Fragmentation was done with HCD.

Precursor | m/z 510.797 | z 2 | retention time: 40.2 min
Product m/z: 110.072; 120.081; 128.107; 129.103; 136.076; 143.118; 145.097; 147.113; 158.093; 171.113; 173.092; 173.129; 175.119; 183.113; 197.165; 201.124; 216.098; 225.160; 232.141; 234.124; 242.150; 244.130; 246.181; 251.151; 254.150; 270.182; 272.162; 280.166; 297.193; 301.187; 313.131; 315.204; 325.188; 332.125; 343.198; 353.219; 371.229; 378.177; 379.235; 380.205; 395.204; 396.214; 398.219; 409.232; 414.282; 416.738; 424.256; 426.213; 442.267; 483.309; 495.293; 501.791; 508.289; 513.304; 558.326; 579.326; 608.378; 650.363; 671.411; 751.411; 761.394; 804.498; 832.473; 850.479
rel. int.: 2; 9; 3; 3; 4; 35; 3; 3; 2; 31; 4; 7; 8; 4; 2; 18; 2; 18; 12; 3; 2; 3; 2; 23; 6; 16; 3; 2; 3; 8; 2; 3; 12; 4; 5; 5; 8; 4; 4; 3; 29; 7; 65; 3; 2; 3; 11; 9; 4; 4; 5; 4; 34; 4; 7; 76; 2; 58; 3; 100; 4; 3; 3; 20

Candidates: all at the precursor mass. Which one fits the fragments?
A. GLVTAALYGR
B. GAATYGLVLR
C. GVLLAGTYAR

Answer: A (GLVTAALYGR). Matched b and y fragment ions: 13 for A, 1 for B and 3 for C.

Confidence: very high
Explained peaks:
y7 751.411
y5 579.326
y6 650.363
a2 143.118
y4 508.289
b2 171.113
y3 395.204
y8 850.479
int. VT 201.124
b3 270.182
y2 232.141
b5-H2O 424.256
b4 371.229
y1 175.119
int. VT-CO 173.129
int. VTA-H2O 254.150
int. VTAA 343.198
b4-H2O 353.219
b6-H2O 495.293
int. VT-H2O 183.113
precursor-H2O(2+) 501.791
b5 442.267
int. TA 173.092
imm Y 136.076
y3-NH3 378.177
b6 513.304
y8-H2O(2+) 416.738
y8-H2O 832.473
int. TAA 244.130
int. TA-CO 145.097
int. VTA 272.162
y1-NH3 158.093
b7-H2O 608.378